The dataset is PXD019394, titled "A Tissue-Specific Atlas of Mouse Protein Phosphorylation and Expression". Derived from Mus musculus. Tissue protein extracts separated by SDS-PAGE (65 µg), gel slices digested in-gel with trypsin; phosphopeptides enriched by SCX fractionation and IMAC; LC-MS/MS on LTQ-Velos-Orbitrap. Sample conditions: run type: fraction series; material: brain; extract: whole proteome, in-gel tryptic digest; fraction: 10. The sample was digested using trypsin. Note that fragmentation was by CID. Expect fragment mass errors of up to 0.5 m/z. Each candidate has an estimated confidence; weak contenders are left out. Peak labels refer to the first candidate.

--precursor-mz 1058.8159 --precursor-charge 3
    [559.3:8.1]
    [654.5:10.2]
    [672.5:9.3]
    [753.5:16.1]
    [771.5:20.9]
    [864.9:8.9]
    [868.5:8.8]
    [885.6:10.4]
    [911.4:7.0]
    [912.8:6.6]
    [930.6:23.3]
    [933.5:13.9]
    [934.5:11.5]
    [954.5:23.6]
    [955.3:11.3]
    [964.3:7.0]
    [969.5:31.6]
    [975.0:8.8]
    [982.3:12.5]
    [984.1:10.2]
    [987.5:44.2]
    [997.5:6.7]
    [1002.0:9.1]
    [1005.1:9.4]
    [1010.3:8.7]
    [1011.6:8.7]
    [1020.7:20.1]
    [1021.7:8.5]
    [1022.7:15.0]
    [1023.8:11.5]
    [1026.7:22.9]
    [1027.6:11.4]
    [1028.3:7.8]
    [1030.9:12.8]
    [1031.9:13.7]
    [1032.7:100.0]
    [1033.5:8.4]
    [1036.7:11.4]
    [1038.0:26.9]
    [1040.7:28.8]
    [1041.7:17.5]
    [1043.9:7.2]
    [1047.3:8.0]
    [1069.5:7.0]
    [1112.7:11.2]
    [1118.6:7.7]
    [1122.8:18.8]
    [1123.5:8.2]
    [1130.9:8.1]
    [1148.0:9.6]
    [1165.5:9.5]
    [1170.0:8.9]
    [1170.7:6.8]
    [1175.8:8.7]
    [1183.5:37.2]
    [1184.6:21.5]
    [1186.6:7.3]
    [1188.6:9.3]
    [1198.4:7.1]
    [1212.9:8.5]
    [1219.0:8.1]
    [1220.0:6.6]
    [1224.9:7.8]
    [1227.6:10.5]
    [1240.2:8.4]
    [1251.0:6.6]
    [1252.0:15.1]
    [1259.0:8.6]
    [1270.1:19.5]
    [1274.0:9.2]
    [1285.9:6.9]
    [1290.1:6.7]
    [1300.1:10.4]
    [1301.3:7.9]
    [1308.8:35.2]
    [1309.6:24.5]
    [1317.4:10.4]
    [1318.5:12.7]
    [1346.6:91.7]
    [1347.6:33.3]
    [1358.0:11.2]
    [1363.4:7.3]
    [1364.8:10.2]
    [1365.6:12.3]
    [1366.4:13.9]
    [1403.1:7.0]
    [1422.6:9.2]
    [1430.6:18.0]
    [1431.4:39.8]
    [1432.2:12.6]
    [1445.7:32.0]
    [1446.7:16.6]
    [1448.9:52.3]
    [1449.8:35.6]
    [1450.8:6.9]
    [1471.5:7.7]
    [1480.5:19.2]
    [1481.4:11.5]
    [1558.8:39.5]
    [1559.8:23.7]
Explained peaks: 885.6 y7, 930.6 b8, 969.5 b9-H2O, 987.5 b9, 1122.8 y19^2+, 1186.6 y20^2+, 1188.6 y10, 1227.6 b11-NH3, 1251.0 y21^2+, 1270.1 b22^2+, 1308.8 y22^2+, 1317.4 y11, 1430.6 y24^2+, 1448.9 b25^2+, 1480.5 y25^2+
Best hit: TLVMLDEQGEQLDRVEEGMN[+0.9840]HINQDMK isolated at M+1, very low; else TLVMLDEQGEQ[+0.9840]LDRVEEGMNHIN[+0.9840]QDMK, very low; else TLVMLDEQGEQ[+0.9840]LDRVEEGMN[+0.9840]HINQDMK, very low; else TLVMLDEQGEQ[+0.9840]LDRVEEGMNHINQ[+0.9840]DMK, very low
Neutral mass: 3173.426 Da (M+1 peak)